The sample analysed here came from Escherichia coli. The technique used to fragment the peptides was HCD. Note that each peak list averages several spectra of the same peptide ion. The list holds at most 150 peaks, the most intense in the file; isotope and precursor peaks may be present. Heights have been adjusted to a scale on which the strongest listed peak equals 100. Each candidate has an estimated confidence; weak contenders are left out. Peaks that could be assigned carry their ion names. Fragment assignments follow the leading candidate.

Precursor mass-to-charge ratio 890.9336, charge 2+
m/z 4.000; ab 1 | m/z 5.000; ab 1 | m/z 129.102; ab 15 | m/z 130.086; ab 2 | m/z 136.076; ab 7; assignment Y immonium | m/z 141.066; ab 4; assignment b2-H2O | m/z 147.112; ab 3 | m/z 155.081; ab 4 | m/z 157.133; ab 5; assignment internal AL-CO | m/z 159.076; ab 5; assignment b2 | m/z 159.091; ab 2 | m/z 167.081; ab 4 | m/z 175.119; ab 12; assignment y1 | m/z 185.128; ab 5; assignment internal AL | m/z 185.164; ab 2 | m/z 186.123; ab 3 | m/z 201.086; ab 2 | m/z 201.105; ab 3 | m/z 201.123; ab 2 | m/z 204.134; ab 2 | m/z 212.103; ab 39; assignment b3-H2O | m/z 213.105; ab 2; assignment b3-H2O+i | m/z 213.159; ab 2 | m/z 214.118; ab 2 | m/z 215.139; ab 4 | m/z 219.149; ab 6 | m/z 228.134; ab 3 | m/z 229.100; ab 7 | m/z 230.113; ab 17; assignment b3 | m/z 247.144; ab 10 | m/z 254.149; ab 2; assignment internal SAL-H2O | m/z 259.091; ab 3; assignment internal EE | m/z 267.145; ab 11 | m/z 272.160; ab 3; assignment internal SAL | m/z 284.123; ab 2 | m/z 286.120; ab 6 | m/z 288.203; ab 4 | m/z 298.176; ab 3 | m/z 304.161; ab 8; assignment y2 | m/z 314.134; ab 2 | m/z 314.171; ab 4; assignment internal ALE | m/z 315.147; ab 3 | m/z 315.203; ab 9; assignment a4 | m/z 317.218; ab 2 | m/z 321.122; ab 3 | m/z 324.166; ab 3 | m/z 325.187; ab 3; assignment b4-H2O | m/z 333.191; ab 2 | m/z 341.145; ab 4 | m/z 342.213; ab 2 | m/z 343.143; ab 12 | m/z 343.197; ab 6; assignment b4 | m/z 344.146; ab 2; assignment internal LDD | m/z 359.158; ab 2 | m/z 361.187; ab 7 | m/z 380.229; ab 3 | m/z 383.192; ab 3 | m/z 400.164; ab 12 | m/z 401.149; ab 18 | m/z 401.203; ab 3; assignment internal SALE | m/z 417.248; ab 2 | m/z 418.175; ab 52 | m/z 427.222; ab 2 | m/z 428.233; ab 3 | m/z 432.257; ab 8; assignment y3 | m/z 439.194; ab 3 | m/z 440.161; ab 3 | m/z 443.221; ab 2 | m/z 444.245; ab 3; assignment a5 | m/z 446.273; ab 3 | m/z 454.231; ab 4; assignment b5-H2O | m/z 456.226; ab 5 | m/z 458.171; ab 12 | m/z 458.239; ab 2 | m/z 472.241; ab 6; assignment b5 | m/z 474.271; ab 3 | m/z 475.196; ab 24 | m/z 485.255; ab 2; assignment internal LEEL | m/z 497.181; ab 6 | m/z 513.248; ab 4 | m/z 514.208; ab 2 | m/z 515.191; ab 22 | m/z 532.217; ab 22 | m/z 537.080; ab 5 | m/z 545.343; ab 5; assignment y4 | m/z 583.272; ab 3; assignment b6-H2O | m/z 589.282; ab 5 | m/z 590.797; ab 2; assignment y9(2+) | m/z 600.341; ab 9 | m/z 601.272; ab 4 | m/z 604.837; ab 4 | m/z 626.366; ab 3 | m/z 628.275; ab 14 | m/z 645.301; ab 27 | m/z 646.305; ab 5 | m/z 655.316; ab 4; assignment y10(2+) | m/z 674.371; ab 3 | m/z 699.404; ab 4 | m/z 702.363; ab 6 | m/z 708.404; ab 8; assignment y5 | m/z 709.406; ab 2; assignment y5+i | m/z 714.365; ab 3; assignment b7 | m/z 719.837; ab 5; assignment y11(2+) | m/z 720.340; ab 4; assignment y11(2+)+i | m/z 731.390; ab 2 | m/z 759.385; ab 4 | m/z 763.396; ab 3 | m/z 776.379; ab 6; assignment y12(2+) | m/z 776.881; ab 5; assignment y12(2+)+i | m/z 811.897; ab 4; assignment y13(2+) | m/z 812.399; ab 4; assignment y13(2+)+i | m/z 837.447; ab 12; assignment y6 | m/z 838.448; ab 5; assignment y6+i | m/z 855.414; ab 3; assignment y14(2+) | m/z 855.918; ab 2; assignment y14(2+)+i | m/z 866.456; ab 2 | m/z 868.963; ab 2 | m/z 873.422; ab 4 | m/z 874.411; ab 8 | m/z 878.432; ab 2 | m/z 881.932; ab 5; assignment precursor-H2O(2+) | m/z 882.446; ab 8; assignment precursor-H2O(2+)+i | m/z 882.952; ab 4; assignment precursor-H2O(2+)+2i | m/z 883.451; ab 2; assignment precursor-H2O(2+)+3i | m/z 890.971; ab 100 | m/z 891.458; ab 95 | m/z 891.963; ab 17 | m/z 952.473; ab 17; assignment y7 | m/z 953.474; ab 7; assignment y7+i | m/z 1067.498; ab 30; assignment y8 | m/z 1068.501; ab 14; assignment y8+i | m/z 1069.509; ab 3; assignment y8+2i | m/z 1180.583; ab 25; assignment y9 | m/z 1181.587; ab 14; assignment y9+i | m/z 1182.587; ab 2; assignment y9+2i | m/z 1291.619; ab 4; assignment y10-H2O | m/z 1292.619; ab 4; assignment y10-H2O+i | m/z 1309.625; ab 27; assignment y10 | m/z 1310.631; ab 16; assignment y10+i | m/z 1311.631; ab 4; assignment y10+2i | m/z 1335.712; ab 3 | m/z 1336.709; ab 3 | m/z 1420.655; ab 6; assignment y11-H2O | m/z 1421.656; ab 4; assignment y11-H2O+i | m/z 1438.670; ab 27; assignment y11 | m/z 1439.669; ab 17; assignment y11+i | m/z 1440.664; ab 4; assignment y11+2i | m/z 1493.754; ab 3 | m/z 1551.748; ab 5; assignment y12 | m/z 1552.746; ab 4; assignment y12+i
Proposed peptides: {"ASALEELDDEYLKER": 0.99}
Chemical formula: C76H121N19O30; Intensity explained: 42%; Cleavages seen: 14 of 14